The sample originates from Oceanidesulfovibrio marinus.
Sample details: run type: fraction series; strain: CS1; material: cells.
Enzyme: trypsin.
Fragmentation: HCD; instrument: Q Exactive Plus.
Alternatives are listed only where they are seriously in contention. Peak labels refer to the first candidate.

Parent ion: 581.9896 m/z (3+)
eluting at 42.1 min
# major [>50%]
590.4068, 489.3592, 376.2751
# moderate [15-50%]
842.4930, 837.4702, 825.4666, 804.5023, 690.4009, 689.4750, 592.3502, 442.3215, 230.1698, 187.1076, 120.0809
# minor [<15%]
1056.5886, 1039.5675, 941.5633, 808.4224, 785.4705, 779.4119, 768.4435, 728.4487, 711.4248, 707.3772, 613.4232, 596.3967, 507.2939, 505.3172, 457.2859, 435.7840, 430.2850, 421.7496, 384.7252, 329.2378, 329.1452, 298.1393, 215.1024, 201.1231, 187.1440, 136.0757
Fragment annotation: 376.2751 is y1 +K(tmt), 505.3172 is y2 +E, 592.3502 is y3 +S, 707.3772 is y4 +D, 808.4224 is y5 +T, 430.2850 is b2 +(tmt)-LS, 690.4009 is b4 +PY, 837.4702 is b5 +F, 120.0809 is imm(F), 136.0757 is imm(Y), 230.1698 is whole tag
Hits:
1. (tmt)-LSPYFVTDSEK(tmt), 99%
Chemical formula: C75[13C]8H128N14[15N]2O24 | Precursor error: -1.5 ppm | Intensity explained: 34% | From protein: Chaperonin GroEL (groL, A0A6P1ZMB9)